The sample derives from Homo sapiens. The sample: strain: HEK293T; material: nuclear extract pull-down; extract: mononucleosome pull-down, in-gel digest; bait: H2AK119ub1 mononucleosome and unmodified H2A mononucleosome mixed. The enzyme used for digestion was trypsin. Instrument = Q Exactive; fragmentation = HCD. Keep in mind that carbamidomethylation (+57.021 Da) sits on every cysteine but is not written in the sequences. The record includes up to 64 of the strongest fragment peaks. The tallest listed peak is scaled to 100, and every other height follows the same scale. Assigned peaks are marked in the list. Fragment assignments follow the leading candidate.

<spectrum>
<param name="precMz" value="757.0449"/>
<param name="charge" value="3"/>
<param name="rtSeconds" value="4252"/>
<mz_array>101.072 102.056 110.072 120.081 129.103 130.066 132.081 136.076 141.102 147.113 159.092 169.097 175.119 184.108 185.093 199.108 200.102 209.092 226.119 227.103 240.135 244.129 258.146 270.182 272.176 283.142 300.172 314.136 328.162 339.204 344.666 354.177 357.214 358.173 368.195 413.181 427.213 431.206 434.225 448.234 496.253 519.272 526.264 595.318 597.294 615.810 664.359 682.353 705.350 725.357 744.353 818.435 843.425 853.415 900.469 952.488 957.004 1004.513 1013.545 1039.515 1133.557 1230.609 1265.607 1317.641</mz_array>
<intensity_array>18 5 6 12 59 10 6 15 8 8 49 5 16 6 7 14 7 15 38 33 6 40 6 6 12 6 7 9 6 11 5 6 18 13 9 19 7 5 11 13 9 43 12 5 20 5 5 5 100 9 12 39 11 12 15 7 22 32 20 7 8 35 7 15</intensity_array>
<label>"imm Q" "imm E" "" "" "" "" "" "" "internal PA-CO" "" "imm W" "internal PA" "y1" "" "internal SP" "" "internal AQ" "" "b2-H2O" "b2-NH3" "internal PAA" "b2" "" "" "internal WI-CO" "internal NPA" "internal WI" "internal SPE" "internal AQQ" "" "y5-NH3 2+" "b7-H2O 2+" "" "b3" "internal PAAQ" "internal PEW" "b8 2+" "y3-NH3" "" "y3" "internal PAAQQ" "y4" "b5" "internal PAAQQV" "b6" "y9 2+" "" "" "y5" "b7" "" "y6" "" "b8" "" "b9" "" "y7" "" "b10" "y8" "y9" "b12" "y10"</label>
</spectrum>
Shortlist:
1. DKNPAAQQVSPEWIWACIR, probability 99%
Modifications: only the fixed ones
Chemical formula: C101H153N29O29S
Calculated monoisotopic mass: 2268.1110 Da
Mass error: +0.8 ppm
Explained intensity: 71%
Cleavages seen: 15 of 18
Source protein: DNA ligase 3 (LIG3, P49916)
Observed mass: 2268.113 Da
Order not shown by the fragments: D1-K2, P4-A5, C17-I18